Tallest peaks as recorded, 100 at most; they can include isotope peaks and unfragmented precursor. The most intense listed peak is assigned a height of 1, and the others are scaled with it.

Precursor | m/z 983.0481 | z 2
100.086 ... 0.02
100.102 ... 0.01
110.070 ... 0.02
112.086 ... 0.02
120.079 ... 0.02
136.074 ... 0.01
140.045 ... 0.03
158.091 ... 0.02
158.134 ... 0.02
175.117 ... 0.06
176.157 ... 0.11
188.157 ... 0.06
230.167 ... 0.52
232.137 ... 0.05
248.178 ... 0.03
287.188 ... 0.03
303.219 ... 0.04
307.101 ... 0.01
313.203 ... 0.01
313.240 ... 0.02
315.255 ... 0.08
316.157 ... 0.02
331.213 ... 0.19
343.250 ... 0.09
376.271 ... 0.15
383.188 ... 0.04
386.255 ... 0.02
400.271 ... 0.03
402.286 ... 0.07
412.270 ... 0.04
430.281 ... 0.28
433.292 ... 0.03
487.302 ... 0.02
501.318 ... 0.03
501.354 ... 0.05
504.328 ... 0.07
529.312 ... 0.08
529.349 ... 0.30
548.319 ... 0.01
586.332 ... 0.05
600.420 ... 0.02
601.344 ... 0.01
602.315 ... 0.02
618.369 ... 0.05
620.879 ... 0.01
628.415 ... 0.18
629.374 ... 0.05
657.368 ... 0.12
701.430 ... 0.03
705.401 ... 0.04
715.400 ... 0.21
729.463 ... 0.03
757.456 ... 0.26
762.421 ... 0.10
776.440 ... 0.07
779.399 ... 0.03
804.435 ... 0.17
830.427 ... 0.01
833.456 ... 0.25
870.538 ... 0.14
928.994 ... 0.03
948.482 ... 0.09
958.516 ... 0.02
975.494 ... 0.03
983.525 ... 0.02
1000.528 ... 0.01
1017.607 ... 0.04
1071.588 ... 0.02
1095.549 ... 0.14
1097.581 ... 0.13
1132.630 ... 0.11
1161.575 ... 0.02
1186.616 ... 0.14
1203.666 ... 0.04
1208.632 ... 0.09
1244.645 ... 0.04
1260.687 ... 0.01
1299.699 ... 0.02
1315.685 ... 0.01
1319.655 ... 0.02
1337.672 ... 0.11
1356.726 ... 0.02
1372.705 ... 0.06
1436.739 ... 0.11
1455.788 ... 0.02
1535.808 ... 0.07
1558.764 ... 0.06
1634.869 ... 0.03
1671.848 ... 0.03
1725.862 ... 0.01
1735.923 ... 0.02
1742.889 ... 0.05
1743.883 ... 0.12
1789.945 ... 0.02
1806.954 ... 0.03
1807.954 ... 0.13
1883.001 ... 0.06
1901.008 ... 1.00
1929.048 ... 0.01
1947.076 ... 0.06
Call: (tmt)-TVVVELFDAGSNQK(tmt)
Match probability: 99%
Formula: C82[13C]8H147N19[15N]2O27; Theoretical neutral mass: 1964.0984 Da; Bond coverage: 13 of 13; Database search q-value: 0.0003; Protein match: Alanine--tRNA ligase (NEMVEDRAFT_v1g189992, A7SHU9); Position in protein: 852-865; Taxon: Nematostella vectensis; Neutral mass: 1964.082 Da; Order not shown by the fragments: none
Peak annotations: y1 +K(tmt) (376.271) | y2 +Q (504.328) | y3 +N (618.369) | y4 +S (705.401) | y5 +G (762.421) | y6 +A (833.456) | y7 +D (948.482) | y8 +F (1095.549) | y9 +L (1208.632) | y10 +E (1337.672) | y11 +V (1436.739) | y12 +V (1535.808) | y13 +V (1634.869) | b1 +(tmt)-T (331.213) | b2 +V (430.281) | b3 +V (529.349) | b4 +V (628.415) | b5 +E (757.456) | b6 +L (870.538) | b7 +F (1017.607) | b8 +D (1132.630) | b9 +A (1203.666) | b10 +G (1260.687) | y2-NH3 (487.302) | y3-NH3 (601.344) | y10-H2O (1319.655) | b2-H2O (412.270) | a1 (303.219) | a2 (402.286) | a3 (501.354) | a4 (600.420) | a5 (729.463) | imm F (120.079) | tag ion (230.167)

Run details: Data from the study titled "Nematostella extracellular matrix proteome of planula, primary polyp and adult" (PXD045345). Organism of origin: Nematostella vectensis. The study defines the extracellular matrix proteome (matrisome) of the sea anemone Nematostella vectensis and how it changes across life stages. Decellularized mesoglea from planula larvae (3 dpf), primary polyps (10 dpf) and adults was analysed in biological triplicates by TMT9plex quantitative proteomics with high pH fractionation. Sample conditions: material: decellularized mesoglea (extracellular matrix). The digesting enzyme was trypsin. Acquired on Q Exactive.